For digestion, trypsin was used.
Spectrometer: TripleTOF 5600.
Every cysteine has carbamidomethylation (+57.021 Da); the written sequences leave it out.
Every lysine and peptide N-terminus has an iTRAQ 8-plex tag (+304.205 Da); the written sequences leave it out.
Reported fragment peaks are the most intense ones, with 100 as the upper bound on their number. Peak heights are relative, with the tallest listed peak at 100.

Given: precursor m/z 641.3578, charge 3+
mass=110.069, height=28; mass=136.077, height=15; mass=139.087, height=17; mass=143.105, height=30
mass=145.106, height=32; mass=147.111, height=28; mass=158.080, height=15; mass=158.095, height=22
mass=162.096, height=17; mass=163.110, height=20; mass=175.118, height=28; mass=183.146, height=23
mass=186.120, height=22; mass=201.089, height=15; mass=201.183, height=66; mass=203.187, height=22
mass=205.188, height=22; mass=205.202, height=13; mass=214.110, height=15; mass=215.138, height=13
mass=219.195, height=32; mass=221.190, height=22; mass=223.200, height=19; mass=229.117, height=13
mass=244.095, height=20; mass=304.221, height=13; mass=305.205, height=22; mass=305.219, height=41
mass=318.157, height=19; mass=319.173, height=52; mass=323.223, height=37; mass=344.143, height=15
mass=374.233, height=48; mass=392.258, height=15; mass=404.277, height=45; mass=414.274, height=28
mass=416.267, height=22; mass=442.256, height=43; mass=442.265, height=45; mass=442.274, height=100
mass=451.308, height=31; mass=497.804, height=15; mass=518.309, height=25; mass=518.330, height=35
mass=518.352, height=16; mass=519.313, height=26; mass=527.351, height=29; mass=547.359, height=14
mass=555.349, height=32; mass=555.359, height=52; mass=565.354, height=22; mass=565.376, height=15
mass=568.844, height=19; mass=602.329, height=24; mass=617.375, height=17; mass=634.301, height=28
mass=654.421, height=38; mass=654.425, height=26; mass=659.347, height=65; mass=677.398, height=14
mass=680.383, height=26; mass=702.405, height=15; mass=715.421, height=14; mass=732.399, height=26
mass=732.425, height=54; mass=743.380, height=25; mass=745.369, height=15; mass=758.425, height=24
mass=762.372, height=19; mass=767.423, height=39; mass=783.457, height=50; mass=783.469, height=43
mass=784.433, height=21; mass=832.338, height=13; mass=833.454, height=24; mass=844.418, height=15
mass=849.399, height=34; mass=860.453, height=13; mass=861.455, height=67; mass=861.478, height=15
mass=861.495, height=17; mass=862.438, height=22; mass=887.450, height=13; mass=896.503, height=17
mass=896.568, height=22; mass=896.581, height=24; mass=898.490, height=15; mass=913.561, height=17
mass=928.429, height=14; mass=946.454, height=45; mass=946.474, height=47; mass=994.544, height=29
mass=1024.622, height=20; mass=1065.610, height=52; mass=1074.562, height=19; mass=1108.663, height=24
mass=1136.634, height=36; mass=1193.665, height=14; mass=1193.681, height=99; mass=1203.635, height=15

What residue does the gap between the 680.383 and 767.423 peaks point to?
Difference 87.040, in line with serine (S) (residue mass 87.032).

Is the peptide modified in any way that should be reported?
The answer is no.

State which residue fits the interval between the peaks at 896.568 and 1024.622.
Here the gap is 128.054, a match for glutamine (Q) with its residue mass of 128.059.

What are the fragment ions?
680.383 [y3]; 767.423 [y4]; 442.274 [b1]; 555.359 [b2]; 654.425 [b3]; 783.469 [b4]; 896.568 [b5]; 1024.622 [b6]; 732.399 [y10-NH3(2+)]; 414.274 [a1]; 110.069 [Imm-H]

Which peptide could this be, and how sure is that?
1. HLVELQMSDNK	almost certain